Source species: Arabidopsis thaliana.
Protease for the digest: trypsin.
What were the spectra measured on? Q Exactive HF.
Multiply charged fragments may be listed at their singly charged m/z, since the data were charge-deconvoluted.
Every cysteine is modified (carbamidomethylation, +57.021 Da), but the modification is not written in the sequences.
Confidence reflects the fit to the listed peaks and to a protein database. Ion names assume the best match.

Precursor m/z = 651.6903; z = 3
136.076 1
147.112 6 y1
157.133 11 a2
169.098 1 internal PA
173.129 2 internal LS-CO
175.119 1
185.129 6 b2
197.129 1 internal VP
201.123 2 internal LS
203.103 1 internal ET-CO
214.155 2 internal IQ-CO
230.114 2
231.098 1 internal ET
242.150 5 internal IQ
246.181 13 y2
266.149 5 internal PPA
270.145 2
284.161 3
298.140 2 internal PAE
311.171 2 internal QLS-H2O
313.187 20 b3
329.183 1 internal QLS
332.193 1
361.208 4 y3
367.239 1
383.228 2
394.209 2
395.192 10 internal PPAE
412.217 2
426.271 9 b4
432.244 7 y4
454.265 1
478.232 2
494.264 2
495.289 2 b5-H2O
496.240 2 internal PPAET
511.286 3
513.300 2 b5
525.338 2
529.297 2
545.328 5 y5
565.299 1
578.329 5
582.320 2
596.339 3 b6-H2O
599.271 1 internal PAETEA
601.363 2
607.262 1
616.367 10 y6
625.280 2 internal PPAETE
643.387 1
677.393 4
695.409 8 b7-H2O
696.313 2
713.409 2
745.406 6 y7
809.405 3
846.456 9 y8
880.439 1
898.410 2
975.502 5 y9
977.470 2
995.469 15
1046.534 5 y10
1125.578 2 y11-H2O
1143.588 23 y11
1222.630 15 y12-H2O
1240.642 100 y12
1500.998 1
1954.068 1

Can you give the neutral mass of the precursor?
1952.049 Da, obtained as 3 × (m/z − 1.00728).

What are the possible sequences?
AIQLSTVPPAETEAIADVK
Match confidence: very strong, 99%

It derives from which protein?
Is a member of the PF|00364 Biotin-requiring enzymes family (BLP1, Q8VZ68), residues 55 to 73 (not unique: other genes encoding it, 1).

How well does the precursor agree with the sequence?
Theoretical m/z = 651.6895, thus error = +1.3 ppm.